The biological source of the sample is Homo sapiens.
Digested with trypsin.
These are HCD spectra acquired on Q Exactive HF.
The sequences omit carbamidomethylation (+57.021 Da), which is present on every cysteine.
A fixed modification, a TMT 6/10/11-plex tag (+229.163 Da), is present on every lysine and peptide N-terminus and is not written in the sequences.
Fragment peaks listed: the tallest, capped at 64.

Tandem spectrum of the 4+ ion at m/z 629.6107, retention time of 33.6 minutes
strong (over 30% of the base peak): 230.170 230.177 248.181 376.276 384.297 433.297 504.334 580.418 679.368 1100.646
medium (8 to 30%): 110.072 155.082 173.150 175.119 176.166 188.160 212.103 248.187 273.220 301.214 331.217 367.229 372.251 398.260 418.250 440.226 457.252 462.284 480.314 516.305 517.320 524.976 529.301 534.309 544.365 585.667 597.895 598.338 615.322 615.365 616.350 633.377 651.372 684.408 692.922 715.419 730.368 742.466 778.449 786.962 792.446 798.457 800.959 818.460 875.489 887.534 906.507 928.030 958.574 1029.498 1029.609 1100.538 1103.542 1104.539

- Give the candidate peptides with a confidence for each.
  HLLRPRPGLDSEPGGAEAGK
Estimated confidence: 99%

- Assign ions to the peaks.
  110.072 is immonium H; 212.103 is int. PGG; 230.170 is tag ion; 367.229 is b1; 376.276 is y1; 433.297 is y2; 462.284 is b10+++; 480.314 is b2; 504.334 is y3; 534.309 is b12+++; 585.667 is b14+++; 615.365 is y4-H2O; 616.350 is y4-NH3; 633.377 is y4; 679.368 is y18+++; 684.408 is b10-NH3++; 692.922 is b10++; 792.446 is b12-NH3++; 800.959 is b12++; 818.460 is y7; 906.507 is b15++

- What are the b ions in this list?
  b1, b2, b10, b12, b14 and b15.

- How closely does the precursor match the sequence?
  The theoretical m/z is 629.6091, which gives an error of +2.6 ppm.

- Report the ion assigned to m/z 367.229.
  The m/z 367.229 peak is b1, meaning the first residue (H), charge 1+.